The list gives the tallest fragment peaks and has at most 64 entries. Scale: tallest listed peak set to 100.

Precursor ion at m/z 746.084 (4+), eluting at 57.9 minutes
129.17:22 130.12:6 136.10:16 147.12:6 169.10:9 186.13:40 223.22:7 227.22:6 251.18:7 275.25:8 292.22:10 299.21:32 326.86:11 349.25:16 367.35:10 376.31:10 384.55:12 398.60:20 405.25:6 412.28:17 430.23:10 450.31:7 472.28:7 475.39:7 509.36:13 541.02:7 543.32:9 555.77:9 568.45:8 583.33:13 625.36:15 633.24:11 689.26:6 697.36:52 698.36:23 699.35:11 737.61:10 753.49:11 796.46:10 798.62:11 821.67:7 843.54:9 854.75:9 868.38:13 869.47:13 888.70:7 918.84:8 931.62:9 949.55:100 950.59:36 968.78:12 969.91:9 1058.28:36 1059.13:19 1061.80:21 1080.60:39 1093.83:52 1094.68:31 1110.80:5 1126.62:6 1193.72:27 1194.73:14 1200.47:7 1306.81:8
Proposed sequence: HIM[Oxidation]GQNVADYMRYLM[Oxidation]EEDEDAYKK 85% or HIM[Oxidation]GQNVADYM[Oxidation]RYLMEEDEDAYKK 10%
The site of the modification is ambiguous.
Calculated monoisotopic mass: 2980.3041 Da
Share of listed intensity explained: 35%
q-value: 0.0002
Taxon: Homo sapiens
Order not shown by the fragments: H1-I2, M3-Q5, D9-Y10, M11-Y13, E19-D20, A21-Y22
Fragment matches under the best match:
147.12 → y1 +K
275.25 → y2 +K
509.36 → y4 +AY
753.49 → y6 +ED
868.38 → y7 +D
1126.62 → y9 +EE
918.84 → y14 2+
1058.28 → y16 2+ +DY
1093.83 → y17 2+ +A
1200.47 → y19 2+ +NV
251.18 → b2 +HI
583.33 → b5 +M[Oxidation]GQ
292.22 → b5 2+
697.36 → b6 +N
349.25 → b6 2+
796.46 → b7 +V
798.62 → b13 2+
854.75 → b14 2+ +L
129.17 → y1-H2O
223.22 → a2
136.10 → immonium Y
698.36 → b6 iso1

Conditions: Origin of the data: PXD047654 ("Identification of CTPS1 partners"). Organism(s): Homo sapiens. Cleaved with trypsin. Recorded with HCD fragmentation (instrument: Orbitrap Fusion). Fragments were measured at unit resolution, so match them within 0.5 m/z.